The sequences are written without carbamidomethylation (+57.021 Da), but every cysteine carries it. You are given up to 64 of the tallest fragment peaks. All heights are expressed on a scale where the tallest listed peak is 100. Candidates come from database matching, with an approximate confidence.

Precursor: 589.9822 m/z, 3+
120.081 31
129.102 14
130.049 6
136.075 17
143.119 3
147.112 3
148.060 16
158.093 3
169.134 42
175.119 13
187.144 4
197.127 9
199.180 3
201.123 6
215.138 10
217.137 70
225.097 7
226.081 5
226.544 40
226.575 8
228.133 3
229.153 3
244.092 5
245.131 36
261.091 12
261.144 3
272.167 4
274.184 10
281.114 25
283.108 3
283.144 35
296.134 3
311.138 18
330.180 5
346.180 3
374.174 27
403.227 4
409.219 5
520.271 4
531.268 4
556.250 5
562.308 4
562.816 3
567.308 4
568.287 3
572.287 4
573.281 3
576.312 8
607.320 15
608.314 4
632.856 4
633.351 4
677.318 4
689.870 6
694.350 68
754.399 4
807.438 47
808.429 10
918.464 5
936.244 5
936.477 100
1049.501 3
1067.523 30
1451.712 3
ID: HSAIM[Oxidation]KPVASLLNELE
Estimated confidence: probable, 90%
Mods: oxidation on M5
Theoretical neutral mass: 1766.9237 Da
Precursor mass error: +0.6 ppm
Share of listed intensity explained: 8%
Bonds covered: 9 of 15
Protein: Peptidase M55 (CBS1_07985, A0ABX5QTF9)
Protein positions: 184-199
Taxon: Fervidobacterium changbaicum
Measured neutral mass: 1766.925 Da
Fragment annotation: y1 at 148.060, b11^2+ at 576.312, b2 at 225.097, y1-H2O at 130.049, b13^2+ at 689.870, b5 at 556.250, b4 at 409.219, b14^2+ at 754.399, b11-H2O^2+ at 567.308, b12^2+ at 632.856, y2 at 261.144, b3 at 296.134

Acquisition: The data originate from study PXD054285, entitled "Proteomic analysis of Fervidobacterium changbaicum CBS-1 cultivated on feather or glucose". The origin of the sample is Fervidobacterium changbaicum. Conditions of this sample: strain: CBS-1; genome: CP026721. The digesting enzyme was trypsin. Instrument for these spectra: Orbitrap Exploris 480.